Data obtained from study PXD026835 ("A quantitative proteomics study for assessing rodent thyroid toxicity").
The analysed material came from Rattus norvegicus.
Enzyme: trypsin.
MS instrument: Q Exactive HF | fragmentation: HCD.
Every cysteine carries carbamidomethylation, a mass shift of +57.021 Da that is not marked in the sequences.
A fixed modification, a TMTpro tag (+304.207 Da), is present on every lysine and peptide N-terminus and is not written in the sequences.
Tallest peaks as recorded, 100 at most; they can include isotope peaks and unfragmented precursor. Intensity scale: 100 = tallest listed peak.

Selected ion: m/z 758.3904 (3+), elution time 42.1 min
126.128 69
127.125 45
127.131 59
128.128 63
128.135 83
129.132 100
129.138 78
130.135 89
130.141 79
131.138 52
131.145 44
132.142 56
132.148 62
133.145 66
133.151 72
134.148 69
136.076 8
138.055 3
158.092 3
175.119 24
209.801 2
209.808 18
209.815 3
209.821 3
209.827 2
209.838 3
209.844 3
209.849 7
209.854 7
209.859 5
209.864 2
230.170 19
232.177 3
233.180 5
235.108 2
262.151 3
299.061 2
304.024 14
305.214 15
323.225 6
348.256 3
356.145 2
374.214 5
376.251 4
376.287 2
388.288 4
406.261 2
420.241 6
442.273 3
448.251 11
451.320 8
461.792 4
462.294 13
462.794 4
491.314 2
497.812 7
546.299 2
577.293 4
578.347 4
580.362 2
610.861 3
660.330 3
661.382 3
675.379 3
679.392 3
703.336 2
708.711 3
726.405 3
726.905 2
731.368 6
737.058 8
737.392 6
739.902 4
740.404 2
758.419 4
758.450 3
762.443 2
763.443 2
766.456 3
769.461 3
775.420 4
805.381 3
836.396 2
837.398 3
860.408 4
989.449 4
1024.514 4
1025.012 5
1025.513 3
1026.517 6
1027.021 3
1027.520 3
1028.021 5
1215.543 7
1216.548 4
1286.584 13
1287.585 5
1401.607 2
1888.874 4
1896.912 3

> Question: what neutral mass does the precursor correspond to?
The m/z less the proton mass (1.00728), all multiplied by 3, is 2272.149 Da.

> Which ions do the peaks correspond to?
126.13 reporter, 127.13 reporter, 127.13 reporter, 128.13 reporter, 128.14 reporter, 129.13 reporter, 129.14 reporter, 130.14 reporter, 130.14 reporter, 131.14 reporter, 131.15 reporter, 132.14 reporter, 132.15 reporter, 133.15 reporter, 133.15 reporter, 134.15 reporter, 158.09 y1-17, 175.12 y1, 305.21 intact tag, 348.26 a1, 356.15 internal PEE, 376.25 b1, 448.25 y4, 462.29 b3^2+, 462.79 b3^2+ iso1, 497.81 b4^2+, 577.29 y5, 610.86 b6^2+, 660.33 y6-64, 675.38 b7^2+, 731.37 y7-64, 737.06 precursor-64^3+, 737.39 precursor-64^3+ iso1, 739.90 b8^2+, 740.40 b8^2+ iso1, 775.42 b9^2+, 860.41 y8-64, 989.45 y9-64, 1215.54 y11-64, 1216.55 y11-64 iso1, 1286.58 y12-64, 1287.59 y12-64 iso1, 1401.61 y13-64

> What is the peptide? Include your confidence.
1. AKDAPEEEAM[+15.9949]ESSVR - 99%

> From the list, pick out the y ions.
y1, y4 and y5.

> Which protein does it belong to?
Polymeric immunoglobulin receptor (Pigr, P15083), residues 583 to 597.

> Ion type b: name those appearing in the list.
b1, b3, b4, b6, b7, b8 and b9.

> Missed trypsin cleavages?
1, C-terminal to K2.